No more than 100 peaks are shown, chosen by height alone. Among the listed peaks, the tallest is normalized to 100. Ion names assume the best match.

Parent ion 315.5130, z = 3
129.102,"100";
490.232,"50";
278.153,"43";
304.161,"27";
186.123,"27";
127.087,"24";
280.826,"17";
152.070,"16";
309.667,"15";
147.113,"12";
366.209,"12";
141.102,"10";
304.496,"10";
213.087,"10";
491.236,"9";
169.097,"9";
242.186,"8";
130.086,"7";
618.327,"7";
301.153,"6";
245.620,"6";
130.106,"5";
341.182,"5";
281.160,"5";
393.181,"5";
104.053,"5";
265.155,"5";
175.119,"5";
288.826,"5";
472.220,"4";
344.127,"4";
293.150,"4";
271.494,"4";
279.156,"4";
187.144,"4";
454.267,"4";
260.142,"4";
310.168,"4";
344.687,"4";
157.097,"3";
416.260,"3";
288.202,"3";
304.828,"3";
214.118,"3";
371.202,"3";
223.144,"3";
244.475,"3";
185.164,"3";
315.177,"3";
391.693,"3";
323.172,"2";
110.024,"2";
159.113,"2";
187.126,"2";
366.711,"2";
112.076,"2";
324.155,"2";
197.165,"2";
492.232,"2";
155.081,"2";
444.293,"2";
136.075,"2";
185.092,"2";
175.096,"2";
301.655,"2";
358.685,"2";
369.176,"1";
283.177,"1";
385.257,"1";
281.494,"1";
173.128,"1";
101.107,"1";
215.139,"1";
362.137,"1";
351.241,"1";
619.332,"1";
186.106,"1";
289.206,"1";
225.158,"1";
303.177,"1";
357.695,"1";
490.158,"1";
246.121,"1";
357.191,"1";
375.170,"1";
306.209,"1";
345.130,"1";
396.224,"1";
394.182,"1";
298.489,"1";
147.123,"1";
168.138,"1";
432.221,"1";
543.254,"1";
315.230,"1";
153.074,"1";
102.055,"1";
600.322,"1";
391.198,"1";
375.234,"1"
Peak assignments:
  147.113 y1 +K
  278.153 y2 +M
  393.181 y3 +D
  490.232 y4 +P
  245.620 y4 2+
  618.327 y5 +K
  309.667 y5 2+
  366.209 y6 2+ +L
  244.475 y6 3+
  214.118 b2 +NV
  129.102 y1-H2O
  130.086 y1-NH3
  260.142 y2-H2O
  375.170 y3-H2O
  472.220 y4-H2O
  600.322 y5-H2O
  301.153 y5-NH3 2+
  357.695 y6-NH3 2+
  391.198 b7-NH3 2+
  186.123 a2
  341.182 internal KPD
  344.127 internal PDM
  454.267 internal LKPD
  101.107 imm(K)
  104.053 imm(M)
  130.106 y1-H2O iso1
  187.126 a2 iso1
  246.121 y4 2+ iso1
  279.156 y2 iso1
  301.655 y5-NH3 2+ iso1
  310.168 y5 2+ iso1
  345.130 internal PDM iso1
  366.711 y6 2+ iso1
  394.182 y3 iso1
  491.236 y4 iso1
  619.332 y5 iso1
Shortlist:
- NVLKPDMK (prob. 99%)
Formula: C41H73N11O12S | Precursor error: +1.1 ppm | From protein: NAD-dependent epimerase/dehydratase domain-containing protein (AXG93_3105s1010, A0A176WLD9) | Position in protein: 294-301 | Taxon: Marchantia polymorpha

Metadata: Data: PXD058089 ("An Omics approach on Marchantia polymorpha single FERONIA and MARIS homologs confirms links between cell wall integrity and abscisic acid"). Taxonomy: Marchantia polymorpha. Experimental condition: run type: fraction series; material: thallus with rhizoids; pooled conditions: Tak-1, Tak-2, Mpfer-1, Mpmri-1; extract: strong cation exchange fractionation; fraction: SCX fraction 8. Digest: trypsin. Spectra were acquired by HCD fragmentation; the instrument was Q Exactive Plus.